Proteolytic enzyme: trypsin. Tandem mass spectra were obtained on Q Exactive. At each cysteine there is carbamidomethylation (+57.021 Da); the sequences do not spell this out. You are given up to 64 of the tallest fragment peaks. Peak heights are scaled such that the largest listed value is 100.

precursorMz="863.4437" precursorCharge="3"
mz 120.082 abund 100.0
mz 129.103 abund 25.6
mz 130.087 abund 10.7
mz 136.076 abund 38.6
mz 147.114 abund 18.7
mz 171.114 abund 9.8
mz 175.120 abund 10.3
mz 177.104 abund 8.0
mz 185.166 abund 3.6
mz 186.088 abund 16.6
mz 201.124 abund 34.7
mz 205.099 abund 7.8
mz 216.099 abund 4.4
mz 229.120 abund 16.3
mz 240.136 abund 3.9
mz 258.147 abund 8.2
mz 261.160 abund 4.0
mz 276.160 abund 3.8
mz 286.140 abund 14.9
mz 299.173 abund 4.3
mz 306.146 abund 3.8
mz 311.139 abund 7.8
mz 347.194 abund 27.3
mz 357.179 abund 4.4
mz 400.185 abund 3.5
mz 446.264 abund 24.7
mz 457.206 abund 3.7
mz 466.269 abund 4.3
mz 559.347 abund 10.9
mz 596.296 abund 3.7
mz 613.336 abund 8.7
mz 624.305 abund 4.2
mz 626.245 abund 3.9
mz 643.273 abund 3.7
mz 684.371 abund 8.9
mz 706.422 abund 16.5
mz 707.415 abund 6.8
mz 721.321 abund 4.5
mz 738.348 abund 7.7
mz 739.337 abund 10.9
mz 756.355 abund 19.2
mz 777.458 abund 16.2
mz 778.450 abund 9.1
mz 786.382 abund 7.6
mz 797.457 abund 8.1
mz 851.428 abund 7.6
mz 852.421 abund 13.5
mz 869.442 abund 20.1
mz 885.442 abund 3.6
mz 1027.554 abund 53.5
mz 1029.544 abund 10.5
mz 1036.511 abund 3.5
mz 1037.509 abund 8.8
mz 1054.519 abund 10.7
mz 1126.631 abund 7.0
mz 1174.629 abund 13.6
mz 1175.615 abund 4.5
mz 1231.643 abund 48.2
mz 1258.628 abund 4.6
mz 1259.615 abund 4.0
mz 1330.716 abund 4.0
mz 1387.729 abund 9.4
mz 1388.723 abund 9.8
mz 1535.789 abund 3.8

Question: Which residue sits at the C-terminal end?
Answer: K, lysine.

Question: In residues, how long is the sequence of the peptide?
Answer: 25 amino acid residues.

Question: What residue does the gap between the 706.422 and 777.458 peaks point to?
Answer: Observed difference: 71.036. Matching residue: alanine (A). Residue mass: 71.037.

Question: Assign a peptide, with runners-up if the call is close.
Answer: DLGADNGLIGQFGVGFYSAFLVAEK
Conf.: very strong, 99%

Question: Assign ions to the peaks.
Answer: 120.08 is imm. F, 129.10 is y1-H2O, 130.09 is y1-NH3, 136.08 is imm. Y, 147.11 is y1, 171.11 is int. LG, 177.10 is int. FG-CO, 186.09 is int. GQ, 201.12 is a2, 205.10 is int. FG, 229.12 is b2, 258.15 is a3, 261.16 is int. FL, 276.16 is y2, 286.14 is b3, 299.17 is int. IGQ, 306.15 is int. SAF, 311.14 is int. FY, 347.19 is y3, 357.18 is b4, 400.19 is int. DNGL, 446.26 is y4, 559.35 is y5, 626.25 is b7-NH3, 643.27 is b7, 706.42 is y6, 738.35 is b8-H2O, 739.34 is b8-NH3, 756.36 is b8, 777.46 is y7, 851.43 is b9-H2O, 852.42 is b9-NH3, 869.44 is b9, 1027.55 is y9, 1036.51 is b11-H2O, 1037.51 is b11-NH3, 1054.52 is b11, 1174.63 is y10, 1231.64 is y11, 1258.63 is b13, 1330.72 is y12, 1387.73 is y13, 1388.72 is y13 M+1

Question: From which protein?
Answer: Heat shock protein 90-5, chloroplastic (HSP90-5, Q9SIF2), residues 186 to 210 (shared; other genes: 1).

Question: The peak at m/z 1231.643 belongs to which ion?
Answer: m/z 1231.643 is assigned as y11, that is, the last 11 residues (GFYSAFLVAEK), charge 1+.

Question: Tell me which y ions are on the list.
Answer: y1, y2, y3, y4, y5, y6, y7, y9, y10, y11, y12 and y13.